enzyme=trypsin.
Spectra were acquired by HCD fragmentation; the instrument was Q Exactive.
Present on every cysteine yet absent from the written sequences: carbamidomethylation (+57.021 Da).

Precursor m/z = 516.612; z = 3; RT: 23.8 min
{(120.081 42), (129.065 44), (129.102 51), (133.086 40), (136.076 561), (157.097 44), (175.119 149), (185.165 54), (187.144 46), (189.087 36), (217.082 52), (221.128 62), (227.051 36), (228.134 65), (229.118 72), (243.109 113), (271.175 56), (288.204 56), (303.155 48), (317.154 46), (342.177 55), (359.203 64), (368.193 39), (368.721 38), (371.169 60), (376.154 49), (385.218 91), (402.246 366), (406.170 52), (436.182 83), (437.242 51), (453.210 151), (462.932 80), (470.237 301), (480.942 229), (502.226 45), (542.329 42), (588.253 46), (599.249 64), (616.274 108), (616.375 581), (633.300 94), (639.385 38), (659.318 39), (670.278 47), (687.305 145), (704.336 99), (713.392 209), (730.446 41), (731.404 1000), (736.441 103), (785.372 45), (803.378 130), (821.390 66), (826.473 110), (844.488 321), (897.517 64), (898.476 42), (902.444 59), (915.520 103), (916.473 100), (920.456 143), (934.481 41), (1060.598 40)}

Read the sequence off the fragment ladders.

Precursor m/z 516.612, charge 3+, neutral mass 1546.814 Da.

y series read C-terminus first; origin at water plus a proton (19.018):
y1 175.119: +156.101 = R
y2 288.204: +113.085 = L/I
y3 402.246: +114.042 = N
y5 616.375: +214.129 = a gap that fits L/I + T (order open)
y6 731.404: +115.029 = D
y7 844.488: +113.084 = L/I
y8 915.520: +71.032 = A
Last y ion to MH+: 632.30 = a stretch of undetermined residues

b series, N-terminal end first, starting from the mass of a proton (1.007):
b ion 157.097: +156.090 = a gap that fits R, or G + V (order open)
b ion 228.134: +71.037 = A
b ion 342.177: +114.043 = N
b ion 470.237: +128.060 = Q
b ion 633.300: +163.063 = Y
b ion 704.336: +71.036 = A

Sequence with mass gaps: [gap 156.090]ANQYALD[gap 214.129]NLR. L stands for leucine or isoleucine, which have the same mass.

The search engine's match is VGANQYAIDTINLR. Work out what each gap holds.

Gap 156.090 -> VG (156.090)
Gap 214.129 -> TI (214.132)
Calculated mass 1546.810 Da; observed 1546.814 Da.

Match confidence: high
Peak annotations:
m/z 175.119: y1
m/z 288.204: y2
m/z 402.246: y3
m/z 616.375: y5
m/z 731.404: y6
m/z 844.488: y7
m/z 915.520: y8
m/z 157.097: b2
m/z 228.134: b3
m/z 342.177: b4
m/z 470.237: b5
m/z 633.300: b6
m/z 704.336: b7
m/z 271.175: y2-NH3
m/z 385.218: y3-NH3
m/z 713.392: y6-H2O
m/z 826.473: y7-H2O
m/z 897.517: y8-H2O
m/z 453.210: b5-NH3
m/z 616.274: b6-NH3
m/z 687.305: b7-NH3
m/z 129.102: a2
m/z 129.065: int. GA
m/z 189.087: int. DT-CO
m/z 217.082: int. DT
m/z 229.118: int. ID
m/z 243.109: int. NQ
m/z 371.169: int. GANQ
m/z 406.170: int. NQY
m/z 136.076: imm Y